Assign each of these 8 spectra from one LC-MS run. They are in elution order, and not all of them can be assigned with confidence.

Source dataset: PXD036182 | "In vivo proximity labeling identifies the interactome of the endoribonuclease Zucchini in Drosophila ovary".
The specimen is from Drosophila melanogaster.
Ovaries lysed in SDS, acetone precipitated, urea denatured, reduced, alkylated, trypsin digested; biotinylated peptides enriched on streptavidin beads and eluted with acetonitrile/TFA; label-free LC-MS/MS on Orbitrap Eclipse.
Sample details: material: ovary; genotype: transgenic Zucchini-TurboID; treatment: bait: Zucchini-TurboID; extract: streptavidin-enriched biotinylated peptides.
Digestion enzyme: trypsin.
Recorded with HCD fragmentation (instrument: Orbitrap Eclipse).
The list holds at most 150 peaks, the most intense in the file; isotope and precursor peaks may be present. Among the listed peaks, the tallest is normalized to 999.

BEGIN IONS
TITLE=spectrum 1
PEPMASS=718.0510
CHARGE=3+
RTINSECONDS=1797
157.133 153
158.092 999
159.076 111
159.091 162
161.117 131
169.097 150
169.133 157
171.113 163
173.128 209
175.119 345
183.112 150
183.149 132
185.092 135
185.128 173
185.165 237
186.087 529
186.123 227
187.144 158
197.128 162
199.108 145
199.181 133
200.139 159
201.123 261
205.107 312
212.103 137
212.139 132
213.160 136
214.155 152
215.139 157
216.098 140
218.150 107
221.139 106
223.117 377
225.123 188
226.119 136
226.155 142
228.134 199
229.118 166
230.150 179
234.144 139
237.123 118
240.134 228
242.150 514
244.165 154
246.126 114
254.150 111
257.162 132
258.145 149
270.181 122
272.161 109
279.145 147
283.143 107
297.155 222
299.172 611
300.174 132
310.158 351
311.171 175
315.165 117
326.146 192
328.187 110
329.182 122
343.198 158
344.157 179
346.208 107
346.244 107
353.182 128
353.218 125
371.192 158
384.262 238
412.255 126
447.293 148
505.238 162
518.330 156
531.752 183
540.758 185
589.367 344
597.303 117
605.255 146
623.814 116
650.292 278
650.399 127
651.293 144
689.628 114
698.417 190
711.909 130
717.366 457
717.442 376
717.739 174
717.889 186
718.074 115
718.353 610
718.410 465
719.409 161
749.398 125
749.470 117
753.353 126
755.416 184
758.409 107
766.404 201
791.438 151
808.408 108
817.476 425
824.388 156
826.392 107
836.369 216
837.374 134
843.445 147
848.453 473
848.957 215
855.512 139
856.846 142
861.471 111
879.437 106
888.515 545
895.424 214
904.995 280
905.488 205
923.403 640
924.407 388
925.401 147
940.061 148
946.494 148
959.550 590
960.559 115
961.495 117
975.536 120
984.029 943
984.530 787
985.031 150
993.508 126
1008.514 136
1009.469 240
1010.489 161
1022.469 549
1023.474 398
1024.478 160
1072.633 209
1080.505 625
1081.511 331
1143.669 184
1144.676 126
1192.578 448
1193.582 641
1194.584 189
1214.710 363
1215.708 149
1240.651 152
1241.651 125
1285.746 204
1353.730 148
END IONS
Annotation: a2 = 158.092, b2 = 186.087, y2-18 = 200.139, y2-17 = 201.123, y2 = 218.150, internal-AAV = 242.150, internal-GTI-18 = 254.150, internal-GTI = 272.161, b4-18 = 326.146, internal-AGTI = 343.198, b4 = 344.157, y3 = 346.244, internal-AAVE = 371.192, y4 = 447.293, b11(2+) = 505.238, y5 = 518.330, b12-18(2+) = 531.752, b12(2+) = 540.758, y6 = 589.367, b13(2+) = 597.303, b14-18(2+) = 623.814, y15(2+) = 711.909, y16(2+) = 755.416, y8 = 817.476, y18(2+) = 848.453, y18(2+)+i = 848.957, y9 = 888.515, y19(2+) = 904.995, y19(2+)+i = 905.488, y10 = 959.550, y10+i = 960.559, y21(2+) = 984.029, y21(2+)+i = 984.530, y21(2+)+2i = 985.031, b11 = 1009.469, y11 = 1072.633, b12 = 1080.505, b12+i = 1081.511, y12 = 1143.669, y12+i = 1144.676, b13 = 1193.582, b13+i = 1194.584, y13 = 1214.710, y13+i = 1215.708, y14 = 1285.746
Candidates: {"(cam)-GAGTIDASHAAAIAAVEAATKAK": 0.50}
Observed mass: 2151.131 Da

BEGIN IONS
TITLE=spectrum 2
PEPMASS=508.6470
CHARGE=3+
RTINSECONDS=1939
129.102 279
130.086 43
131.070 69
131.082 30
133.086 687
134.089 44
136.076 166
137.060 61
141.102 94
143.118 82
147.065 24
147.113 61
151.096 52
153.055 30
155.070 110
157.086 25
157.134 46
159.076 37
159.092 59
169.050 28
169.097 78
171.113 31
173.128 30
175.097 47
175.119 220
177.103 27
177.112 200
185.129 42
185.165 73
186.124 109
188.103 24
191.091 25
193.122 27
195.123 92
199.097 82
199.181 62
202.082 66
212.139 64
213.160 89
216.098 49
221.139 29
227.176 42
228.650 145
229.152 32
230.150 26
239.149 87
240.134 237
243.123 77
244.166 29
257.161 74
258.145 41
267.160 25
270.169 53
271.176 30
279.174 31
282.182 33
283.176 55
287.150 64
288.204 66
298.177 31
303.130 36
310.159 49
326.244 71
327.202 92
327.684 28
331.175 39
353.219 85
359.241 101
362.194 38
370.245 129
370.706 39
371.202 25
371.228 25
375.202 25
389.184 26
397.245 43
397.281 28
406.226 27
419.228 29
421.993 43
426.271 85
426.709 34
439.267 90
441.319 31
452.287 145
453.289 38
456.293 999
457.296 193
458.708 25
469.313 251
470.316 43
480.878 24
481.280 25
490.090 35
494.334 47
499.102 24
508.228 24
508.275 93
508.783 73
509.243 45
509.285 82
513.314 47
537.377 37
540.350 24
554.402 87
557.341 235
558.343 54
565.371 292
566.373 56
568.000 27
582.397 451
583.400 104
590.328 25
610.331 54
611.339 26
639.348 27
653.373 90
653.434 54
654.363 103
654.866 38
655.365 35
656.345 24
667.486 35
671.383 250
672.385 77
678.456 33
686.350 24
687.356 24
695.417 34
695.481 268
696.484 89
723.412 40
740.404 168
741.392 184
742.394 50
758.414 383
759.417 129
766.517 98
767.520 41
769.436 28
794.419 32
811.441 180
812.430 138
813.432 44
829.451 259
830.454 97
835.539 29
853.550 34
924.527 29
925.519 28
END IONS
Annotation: internal-AS-28 = 131.082, internal-PA-28 = 141.102, internal-IA-28 = 157.134, internal-AS = 159.076, internal-PA = 169.097, y1 = 175.119, b3-17(2+) = 177.112, internal-IA = 185.129, internal-LV-28 = 185.165, internal-NT-28 = 188.103, internal-LI-28 = 199.181, internal-SN = 202.082, internal-LV = 213.160, internal-NT = 216.098, internal-LI = 227.176, y4(2+) = 228.650, y4(2+)+i = 229.152, b2-18 = 239.149, b2-17 = 240.134, b2 = 257.161, y5-18(2+) = 270.169, y2-17 = 271.176, y5(2+) = 279.174, internal-PAL = 282.182, y2 = 288.204, internal-SNT = 303.130, internal-LVL = 326.244, y6-17(2+) = 327.684, b3-17 = 353.219, y3 = 359.241, b3 = 370.245, y7-18(2+) = 370.706, y7-17(2+) = 371.202, internal-VLIA = 397.281, y8-18(2+) = 406.226, y4-17 = 439.267, a4 = 441.319, b4-17 = 452.287, b4-17+i = 453.289, y4 = 456.293, y4+i = 457.296, b4 = 469.313, b4+i = 470.316, a5 = 554.402, y5 = 557.341, y5+i = 558.343, b5-17 = 565.371, b5-17+i = 566.373, b5 = 582.397, b5+i = 583.400, y6-18 = 653.373, y6-17 = 654.363, y6-17+i = 655.365, a6 = 667.486, y6 = 671.383, y6+i = 672.385, b6-17 = 678.456, b6 = 695.481, b6+i = 696.484, y7-18 = 740.404, y7-17 = 741.392, y7-17+i = 742.394, y7 = 758.414, y7+i = 759.417, b7 = 766.517, b7+i = 767.520, y8-18 = 811.441, y8-17 = 812.430, y8-17+i = 813.432, y8 = 829.451, y8+i = 830.454, b8-18 = 835.539, b8 = 853.550, y9-18 = 924.527
Candidates: {"(cam)-AKLVLIASNTPALR": 0.65, "AK(cam)LVLIASNTPALR": 0.10}
Observed mass: 1522.919 Da

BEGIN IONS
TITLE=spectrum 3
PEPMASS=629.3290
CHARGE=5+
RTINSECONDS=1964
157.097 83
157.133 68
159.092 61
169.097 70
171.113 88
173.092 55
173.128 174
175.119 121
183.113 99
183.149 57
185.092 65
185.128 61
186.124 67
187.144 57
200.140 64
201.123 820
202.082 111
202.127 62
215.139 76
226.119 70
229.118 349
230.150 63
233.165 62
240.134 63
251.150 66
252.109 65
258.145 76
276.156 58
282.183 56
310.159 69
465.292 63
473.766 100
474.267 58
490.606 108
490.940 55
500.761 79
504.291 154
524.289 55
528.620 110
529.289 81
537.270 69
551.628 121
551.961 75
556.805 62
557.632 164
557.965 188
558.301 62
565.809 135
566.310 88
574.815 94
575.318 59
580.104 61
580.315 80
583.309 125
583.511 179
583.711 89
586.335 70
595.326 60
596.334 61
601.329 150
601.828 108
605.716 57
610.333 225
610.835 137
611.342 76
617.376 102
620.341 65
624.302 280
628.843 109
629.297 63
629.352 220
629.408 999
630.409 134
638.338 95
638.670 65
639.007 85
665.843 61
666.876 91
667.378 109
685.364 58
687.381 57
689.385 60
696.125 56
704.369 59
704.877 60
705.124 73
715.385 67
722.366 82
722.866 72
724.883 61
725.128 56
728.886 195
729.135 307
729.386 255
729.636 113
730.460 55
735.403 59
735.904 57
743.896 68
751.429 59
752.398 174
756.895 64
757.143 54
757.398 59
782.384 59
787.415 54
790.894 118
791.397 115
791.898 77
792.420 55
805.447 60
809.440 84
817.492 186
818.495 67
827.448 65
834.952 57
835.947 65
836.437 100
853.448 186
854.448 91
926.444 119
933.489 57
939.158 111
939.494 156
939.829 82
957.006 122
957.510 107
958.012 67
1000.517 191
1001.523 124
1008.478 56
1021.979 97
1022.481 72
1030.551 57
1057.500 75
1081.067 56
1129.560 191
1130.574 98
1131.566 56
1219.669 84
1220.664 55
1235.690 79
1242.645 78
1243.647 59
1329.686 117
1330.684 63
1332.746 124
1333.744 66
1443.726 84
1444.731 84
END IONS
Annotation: a2 = 201.123, a2+i = 202.127, b2 = 229.118, y2-18 = 258.145, y2 = 276.156, y8(2+) = 500.761, y4 = 537.270, y26(5+) = 583.309, y26(5+)+i = 583.511, y26(5+)+2i = 583.711, y5 = 624.302, b14-18(2+) = 715.385, y12(2+) = 722.366, y12(2+)+i = 722.866, y6 = 752.398, y13-17(2+) = 782.384, y13(2+) = 790.894, y13(2+)+i = 791.397, y13(2+)+2i = 791.898, y7 = 853.448, y7+i = 854.448, y16(2+) = 933.489, y25(3+) = 939.158, y25(3+)+i = 939.494, y25(3+)+2i = 939.829, y8 = 1000.517, y8+i = 1001.523, y9 = 1129.560, y10 = 1242.645, y10+i = 1243.647, y11 = 1329.686, y11+i = 1330.684, y12 = 1443.726, y12+i = 1444.731
Candidates: {"VEPSNHVRLAATTALHNSLEFTKSNFEK at M+2": 0.95, "VEPSN(deam)HVRLAATTALHNSLEFTKSNFEK at M+1": 0.05}
Backbone bonds with an ion: 14 of 27; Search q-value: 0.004; Observed mass: 3141.609 Da (M+2 peak)

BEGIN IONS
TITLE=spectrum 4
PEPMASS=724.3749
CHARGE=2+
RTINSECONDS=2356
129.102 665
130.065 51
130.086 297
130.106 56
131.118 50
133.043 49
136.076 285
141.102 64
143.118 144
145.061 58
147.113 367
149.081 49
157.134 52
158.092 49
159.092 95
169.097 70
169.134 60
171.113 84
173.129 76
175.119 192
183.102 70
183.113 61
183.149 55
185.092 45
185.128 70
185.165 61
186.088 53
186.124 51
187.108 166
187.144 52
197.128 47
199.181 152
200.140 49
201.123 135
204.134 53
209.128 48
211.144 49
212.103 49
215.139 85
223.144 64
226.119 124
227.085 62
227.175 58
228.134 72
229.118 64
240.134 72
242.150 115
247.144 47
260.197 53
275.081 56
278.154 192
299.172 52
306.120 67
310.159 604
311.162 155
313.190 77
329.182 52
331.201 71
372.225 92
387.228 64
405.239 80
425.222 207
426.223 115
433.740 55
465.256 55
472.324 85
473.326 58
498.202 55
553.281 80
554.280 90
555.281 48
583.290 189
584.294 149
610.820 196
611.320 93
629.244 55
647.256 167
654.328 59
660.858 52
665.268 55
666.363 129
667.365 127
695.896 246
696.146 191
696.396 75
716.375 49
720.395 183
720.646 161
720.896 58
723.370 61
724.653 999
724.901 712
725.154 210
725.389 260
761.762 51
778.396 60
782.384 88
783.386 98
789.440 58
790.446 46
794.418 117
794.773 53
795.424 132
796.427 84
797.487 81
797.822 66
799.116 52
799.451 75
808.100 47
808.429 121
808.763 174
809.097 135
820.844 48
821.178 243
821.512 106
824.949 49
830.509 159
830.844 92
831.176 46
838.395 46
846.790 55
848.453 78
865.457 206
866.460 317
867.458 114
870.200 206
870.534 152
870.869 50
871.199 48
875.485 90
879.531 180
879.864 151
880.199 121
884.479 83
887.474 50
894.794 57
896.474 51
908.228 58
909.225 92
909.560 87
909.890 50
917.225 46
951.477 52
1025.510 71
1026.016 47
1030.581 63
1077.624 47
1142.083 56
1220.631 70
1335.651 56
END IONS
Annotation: y1-18 = 129.102, y1-17 = 130.086, y1-18+i = 130.106, y1 = 147.113, a2 = 201.123, b2 = 229.118, y2 = 278.154, y3 = 425.222, y3+i = 426.223, y4 = 553.281, b3 = 583.290, b3+i = 584.294, b4 = 654.328, y5 = 666.363, b5 = 782.384, y6 = 794.418, y7 = 865.457
Candidates: {"LDK(bio)AQLQFMK": 0.90}
Backbone bonds with an ion: 8 of 9; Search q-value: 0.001; Observed mass: 1446.735 Da

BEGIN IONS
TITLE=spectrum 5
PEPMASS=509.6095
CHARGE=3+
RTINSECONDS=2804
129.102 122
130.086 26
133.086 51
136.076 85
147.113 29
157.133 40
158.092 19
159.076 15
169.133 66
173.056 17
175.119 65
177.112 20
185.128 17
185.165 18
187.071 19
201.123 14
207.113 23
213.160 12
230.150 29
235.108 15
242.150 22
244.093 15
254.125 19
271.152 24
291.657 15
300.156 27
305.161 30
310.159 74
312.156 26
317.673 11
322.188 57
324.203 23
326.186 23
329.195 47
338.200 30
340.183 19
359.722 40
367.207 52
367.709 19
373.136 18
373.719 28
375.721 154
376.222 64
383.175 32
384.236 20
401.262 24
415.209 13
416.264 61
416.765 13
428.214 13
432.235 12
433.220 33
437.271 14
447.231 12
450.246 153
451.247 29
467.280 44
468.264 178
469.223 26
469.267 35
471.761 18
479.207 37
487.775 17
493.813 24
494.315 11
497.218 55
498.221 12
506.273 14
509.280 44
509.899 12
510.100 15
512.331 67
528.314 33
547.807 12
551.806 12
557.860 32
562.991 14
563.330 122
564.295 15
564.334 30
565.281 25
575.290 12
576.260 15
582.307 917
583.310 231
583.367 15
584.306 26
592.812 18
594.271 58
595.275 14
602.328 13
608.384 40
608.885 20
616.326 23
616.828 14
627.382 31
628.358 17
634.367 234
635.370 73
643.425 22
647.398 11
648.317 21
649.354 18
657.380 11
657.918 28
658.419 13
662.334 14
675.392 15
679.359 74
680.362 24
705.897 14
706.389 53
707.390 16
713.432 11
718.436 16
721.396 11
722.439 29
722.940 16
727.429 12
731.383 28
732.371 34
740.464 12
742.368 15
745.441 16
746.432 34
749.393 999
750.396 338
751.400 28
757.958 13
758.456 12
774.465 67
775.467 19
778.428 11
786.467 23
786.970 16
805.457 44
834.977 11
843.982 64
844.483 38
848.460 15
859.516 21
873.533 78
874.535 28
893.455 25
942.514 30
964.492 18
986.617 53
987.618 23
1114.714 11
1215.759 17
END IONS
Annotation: internal-AL-28 = 157.133, y1-17 = 158.092, internal-DA-28 = 159.076, y1 = 175.119, internal-AL = 185.128, internal-DA = 187.071, internal-LQ = 242.150, b3(2+) = 291.657, internal-DAL = 300.156, y2-17 = 305.161, internal-PVD = 312.156, y2 = 322.188, b4(2+) = 340.183, internal-DALQ = 428.214, y3-18 = 432.235, y3-17 = 433.220, b6(2+) = 447.231, y3 = 450.246, y3+i = 451.247, b2 = 468.264, internal-K(bio)N = 469.223, b2+i = 469.267, y4 = 563.330, b3-18 = 564.295, y4+i = 564.334, b3-17 = 565.281, b3 = 582.307, b3+i = 583.310, y5 = 634.367, y5+i = 635.370, b4-17 = 662.334, b4 = 679.359, b4+i = 680.362, y6-18 = 731.383, y6-17 = 732.371, y6 = 749.393, y6+i = 750.396, y6+2i = 751.400, b5 = 778.428, y7 = 848.460, b6 = 893.455, b7 = 964.492
Candidates: {"LK(bio)NPVDALQFR": 0.85}
Backbone bonds with an ion: 9 of 10; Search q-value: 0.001; Observed mass: 1525.807 Da

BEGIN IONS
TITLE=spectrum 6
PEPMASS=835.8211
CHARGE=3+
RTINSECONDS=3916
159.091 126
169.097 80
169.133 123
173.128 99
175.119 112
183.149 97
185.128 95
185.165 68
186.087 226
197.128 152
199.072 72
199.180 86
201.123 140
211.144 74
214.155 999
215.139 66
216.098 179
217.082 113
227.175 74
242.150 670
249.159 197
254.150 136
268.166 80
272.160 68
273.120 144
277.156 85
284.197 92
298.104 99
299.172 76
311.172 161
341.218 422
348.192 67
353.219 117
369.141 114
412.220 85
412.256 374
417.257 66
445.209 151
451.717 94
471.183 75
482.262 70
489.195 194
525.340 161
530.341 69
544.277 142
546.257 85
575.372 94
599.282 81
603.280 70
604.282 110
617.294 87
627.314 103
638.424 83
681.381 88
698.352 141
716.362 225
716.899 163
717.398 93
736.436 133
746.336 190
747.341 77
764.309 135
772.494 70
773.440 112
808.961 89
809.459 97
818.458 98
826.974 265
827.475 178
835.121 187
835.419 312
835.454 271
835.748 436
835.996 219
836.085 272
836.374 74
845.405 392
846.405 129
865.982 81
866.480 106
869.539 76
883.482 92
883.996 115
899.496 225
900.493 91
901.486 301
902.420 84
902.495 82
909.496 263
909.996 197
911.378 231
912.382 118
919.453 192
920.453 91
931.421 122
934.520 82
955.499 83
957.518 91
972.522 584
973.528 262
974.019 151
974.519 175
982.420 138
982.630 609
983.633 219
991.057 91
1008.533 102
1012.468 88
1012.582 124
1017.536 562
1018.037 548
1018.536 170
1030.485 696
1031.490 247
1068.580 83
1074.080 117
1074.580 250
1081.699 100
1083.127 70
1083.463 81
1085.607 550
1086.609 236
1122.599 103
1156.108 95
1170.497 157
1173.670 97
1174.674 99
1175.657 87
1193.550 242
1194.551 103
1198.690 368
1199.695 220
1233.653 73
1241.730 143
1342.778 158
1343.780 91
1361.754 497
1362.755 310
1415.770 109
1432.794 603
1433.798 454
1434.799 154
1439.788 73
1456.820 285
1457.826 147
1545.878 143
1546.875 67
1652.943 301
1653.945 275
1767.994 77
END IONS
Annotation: a2 = 214.155, b2 = 242.150, internal-LVA = 284.197, internal-NPV = 311.172, b3 = 341.218, internal-PIAA = 353.219, internal-TNPV = 412.220, b4 = 412.256, internal-PIAAE = 482.262, b5 = 525.340, b6 = 638.424, y7 = 772.494, y15-17(2+) = 818.458, y15(2+) = 826.974, y15(2+)+i = 827.475, y16(2+) = 883.996, y17(2+) = 934.520, y9 = 982.630, y9+i = 983.633, y18(2+) = 991.057, y10 = 1081.699, y20(2+) = 1083.127, y11 = 1241.730, y12 = 1342.778, y12+i = 1343.780, y13-17 = 1439.788, y13 = 1456.820, y13+i = 1457.826, y15 = 1652.943, y15+i = 1653.945
Candidates: {"(cam)-ALVAIITNPVNTC(cam)VPIAAEILKK": 0.70}
Observed mass: 2504.441 Da

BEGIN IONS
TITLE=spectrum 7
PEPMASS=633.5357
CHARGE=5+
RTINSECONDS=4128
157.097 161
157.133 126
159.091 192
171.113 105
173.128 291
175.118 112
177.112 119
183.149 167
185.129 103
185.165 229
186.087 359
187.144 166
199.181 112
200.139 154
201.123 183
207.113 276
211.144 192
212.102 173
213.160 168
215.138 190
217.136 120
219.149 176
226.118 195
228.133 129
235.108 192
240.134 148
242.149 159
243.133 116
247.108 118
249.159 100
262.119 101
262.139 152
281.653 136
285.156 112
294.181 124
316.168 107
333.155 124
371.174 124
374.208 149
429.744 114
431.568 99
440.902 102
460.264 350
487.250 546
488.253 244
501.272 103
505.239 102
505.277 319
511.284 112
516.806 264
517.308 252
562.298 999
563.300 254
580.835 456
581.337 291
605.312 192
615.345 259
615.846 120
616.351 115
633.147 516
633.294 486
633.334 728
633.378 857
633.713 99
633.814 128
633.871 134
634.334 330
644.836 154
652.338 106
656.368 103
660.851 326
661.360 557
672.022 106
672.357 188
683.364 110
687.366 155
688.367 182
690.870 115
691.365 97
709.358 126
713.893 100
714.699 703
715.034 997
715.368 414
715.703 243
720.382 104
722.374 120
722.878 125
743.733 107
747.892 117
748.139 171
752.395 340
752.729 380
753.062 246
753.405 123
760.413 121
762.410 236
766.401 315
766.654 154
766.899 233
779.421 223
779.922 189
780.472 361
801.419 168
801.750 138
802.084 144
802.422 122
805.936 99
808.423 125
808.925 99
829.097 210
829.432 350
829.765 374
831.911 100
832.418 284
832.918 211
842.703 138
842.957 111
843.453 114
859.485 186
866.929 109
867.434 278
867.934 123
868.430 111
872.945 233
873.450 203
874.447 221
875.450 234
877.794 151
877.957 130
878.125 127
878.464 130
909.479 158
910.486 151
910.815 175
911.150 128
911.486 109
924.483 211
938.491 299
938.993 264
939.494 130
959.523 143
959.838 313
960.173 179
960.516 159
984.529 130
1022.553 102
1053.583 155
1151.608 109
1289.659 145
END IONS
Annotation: b3-18(2+) = 219.149, y5(2+) = 281.653, y2 = 294.181, b10(3+) = 440.902, b7(2+) = 460.264, y4 = 505.277, b8(2+) = 516.806, b8(2+)+i = 517.308, y5 = 562.298, y5+i = 563.300, b9(2+) = 580.835, b9(2+)+i = 581.337, y11(2+) = 644.836, b10-17(2+) = 652.338, b10(2+) = 660.851, y6 = 661.360, b17(3+) = 714.699, b17(3+)+i = 715.034, b17(3+)+2i = 715.368, b17(3+)+3i = 715.703, b18(3+) = 752.395, b18(3+)+i = 752.729, b18(3+)+2i = 753.062, y7 = 762.410, b12-17(2+) = 766.401, b12-17(2+)+i = 766.899, b19(3+) = 801.419, b19(3+)+i = 801.750, b19(3+)+2i = 802.084, b19(3+)+3i = 802.422, y14(2+) = 808.423, y14(2+)+i = 808.925, b13(2+) = 832.418, b13(2+)+i = 832.918, y15(2+) = 872.945, y15(2+)+i = 873.450, y8 = 909.479, y8+i = 910.486, y8+2i = 911.486, b15(2+) = 938.491, b15(2+)+i = 938.993, b15(2+)+2i = 939.494, y9 = 1022.553, y10 = 1151.608
Candidates: {"(cam)-KLRQAHQIQC(cam)VEDLVHEIFTVGPNFK": 0.35, "K(cam)LRQAHQIQC(cam)VEDLVHEIFTVGPNFK": 0.20, "KLRQAH(cam)QIQC(cam)VEDLVHEIFTVGPNFK": 0.15}
Observed mass: 3162.642 Da

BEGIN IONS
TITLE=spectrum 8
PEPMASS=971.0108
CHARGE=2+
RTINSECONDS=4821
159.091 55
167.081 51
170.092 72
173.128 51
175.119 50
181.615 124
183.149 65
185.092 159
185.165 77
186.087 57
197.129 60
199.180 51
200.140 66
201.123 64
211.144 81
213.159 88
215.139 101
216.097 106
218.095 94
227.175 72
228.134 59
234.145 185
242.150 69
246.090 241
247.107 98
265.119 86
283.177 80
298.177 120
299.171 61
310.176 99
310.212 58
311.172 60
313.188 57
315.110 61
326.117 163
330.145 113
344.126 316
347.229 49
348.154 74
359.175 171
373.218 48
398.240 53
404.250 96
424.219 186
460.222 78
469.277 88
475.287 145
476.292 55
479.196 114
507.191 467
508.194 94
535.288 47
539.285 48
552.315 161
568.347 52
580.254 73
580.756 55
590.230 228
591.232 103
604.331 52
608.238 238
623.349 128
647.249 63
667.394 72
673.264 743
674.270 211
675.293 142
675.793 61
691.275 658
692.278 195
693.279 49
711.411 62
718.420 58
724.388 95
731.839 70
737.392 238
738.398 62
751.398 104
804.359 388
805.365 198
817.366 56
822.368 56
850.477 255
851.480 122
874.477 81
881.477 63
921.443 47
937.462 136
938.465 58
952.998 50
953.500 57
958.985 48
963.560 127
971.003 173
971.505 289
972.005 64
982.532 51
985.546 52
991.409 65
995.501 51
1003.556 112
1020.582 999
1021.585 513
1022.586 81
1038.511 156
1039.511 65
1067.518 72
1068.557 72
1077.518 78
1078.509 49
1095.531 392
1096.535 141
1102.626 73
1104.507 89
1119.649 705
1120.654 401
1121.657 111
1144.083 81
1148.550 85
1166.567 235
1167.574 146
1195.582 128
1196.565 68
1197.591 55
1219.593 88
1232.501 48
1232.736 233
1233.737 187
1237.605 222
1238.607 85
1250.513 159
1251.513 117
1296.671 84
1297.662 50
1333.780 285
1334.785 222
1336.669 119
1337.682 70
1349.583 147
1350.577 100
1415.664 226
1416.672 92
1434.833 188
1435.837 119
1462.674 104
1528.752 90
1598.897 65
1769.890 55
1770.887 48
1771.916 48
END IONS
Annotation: internal-TV-28 = 173.128, internal-LV-28 = 185.165, internal-NA = 186.087, internal-TL-18 = 197.129, internal-LL-28 = 199.180, internal-AK = 200.140, internal-TV = 201.123, internal-LV = 213.159, internal-TL = 215.139, internal-LL = 227.175, internal-LN = 228.134, internal-YT-18 = 247.107, internal-YT = 265.119, internal-LNA = 299.171, y2 = 310.176, b3-18 = 326.117, b3 = 344.126, internal-GLLN = 398.240, y3 = 424.219, a4 = 479.196, b4 = 507.191, b4+i = 508.194, y4-17 = 535.288, y4 = 552.315, b5-18 = 590.230, b5-18+i = 591.232, b5 = 608.238, y5 = 623.349, y12(2+) = 667.394, b6-18 = 691.275, b6-18+i = 692.278, b6-18+2i = 693.279, y6 = 737.392, y6+i = 738.398, b7-18 = 804.359, b7-18+i = 805.365, b7 = 822.368, y7 = 850.477, y7+i = 851.480, b8 = 921.443, y8 = 963.560, y9-17 = 1003.556, y9 = 1020.582, y9+i = 1021.585, y9+2i = 1022.586, y10-17 = 1102.626, y10 = 1119.649, y10+i = 1120.654, y10+2i = 1121.657, y11 = 1232.736, y11+i = 1233.737, y12 = 1333.780, y12+i = 1334.785, y13 = 1434.833, y13+i = 1435.837
Candidates: {"C(pyrocam)TVYTTLVGLLNAKNYK": 0.70}
Observed mass: 1940.007 Da